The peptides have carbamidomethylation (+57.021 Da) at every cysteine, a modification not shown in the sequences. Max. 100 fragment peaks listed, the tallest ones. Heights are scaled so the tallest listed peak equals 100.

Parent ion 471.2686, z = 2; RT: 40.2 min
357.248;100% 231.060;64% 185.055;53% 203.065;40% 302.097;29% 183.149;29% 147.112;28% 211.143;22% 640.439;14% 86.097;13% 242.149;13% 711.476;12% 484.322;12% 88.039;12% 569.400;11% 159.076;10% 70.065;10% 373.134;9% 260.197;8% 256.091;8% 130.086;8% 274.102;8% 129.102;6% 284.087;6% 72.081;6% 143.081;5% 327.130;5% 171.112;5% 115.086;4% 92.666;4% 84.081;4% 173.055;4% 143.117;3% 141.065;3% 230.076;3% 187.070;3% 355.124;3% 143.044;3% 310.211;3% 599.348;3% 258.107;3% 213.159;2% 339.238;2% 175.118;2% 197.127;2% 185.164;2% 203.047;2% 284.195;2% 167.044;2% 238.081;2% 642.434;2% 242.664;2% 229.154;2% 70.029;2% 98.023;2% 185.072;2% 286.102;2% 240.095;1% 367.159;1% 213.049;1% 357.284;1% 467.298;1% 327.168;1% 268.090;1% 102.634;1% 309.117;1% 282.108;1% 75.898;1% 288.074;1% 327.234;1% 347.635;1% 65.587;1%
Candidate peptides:
- DDAAVIPIK, firm, 99%
Elemental formula: C42H72N10O14 | Monoisotopic mass: 940.5229 Da | Mass error: -0.3 ppm | Backbone bonds with an ion: 6 of 8 | From protein: Prolactin-inducible protein (PIP, P12273)
Peaks accounted for: 357.25 (y3), 231.06 (b2), 203.07 (a2), 302.10 (b3), 183.15 (int IP-CO), 147.11 (y1), 211.14 (int IP), 640.44 (y6), 86.10 (Imm-L/I), 242.15 (int AAV), 711.48 (y7), 88.04 (a1), 569.40 (y5), 159.08 (int DA-CO), 70.07 (Imm-P), 373.13 (b4), 260.20 (y2), 130.09 (y1-NH3), 274.10 (a3), 129.10 (y1-H2O), 284.09 (b3-H2O), 72.08 (Imm-V), 143.08 (int AA), 171.11 (int AV), 115.09 (int AA-CO), 84.08 (Imm-K-NH3), 143.12 (int AV-CO), 187.07 (int DA), 355.12 (b4-H2O), 310.21 (int VIP), 258.11 (int DAA), 213.16 (int VI), 339.24 (y3-H2O), 185.16 (int VI-CO), 284.20 (int AVI), 213.05 (b2-H2O)

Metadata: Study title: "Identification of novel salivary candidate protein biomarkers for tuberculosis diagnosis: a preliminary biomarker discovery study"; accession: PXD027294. Organism: Homo sapiens. Saliva from people presenting with symptoms suggestive of tuberculosis was profiled by label-free shotgun proteomics to find candidate diagnostic protein biomarkers. Eleven confirmed TB cases were age-matched with eleven patients with other respiratory diseases, and pooled TB and non-TB samples were also run. Conditions of this sample: material: saliva. Cleaved with trypsin. These are HCD spectra acquired on Q Exactive.